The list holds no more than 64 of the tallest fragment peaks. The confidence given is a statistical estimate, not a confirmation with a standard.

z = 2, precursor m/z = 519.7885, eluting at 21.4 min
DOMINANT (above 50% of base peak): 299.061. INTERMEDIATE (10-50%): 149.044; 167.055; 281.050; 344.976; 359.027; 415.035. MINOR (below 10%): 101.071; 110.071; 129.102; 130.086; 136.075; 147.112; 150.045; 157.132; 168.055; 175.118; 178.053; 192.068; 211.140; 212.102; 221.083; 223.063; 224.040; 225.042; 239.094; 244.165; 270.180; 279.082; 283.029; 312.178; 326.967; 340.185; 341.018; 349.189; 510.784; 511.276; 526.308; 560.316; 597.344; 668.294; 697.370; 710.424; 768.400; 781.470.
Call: QEAIATLHR (highly likely)
Mods: none | Calculated monoisotopic mass: 1037.5618 Da | Precursor mass error: +0.6 ppm | Bond coverage: 6 of 8 | Neutral mass: 1037.562 Da | Stretches of unproven order: Q1-E2, T6-L7
Peak annotations: 101.07: a1; 110.07: imm(H); 175.12: y1; 312.18: y2; 510.78: prec-H2O++; 511.28: prec-NH3++; 526.31: y4; 597.34: y5; 710.42: y6; 781.47: y7

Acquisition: Peptides were produced with trypsin as the protease. The mass spectrometer used for acquisition was Q Exactive HF.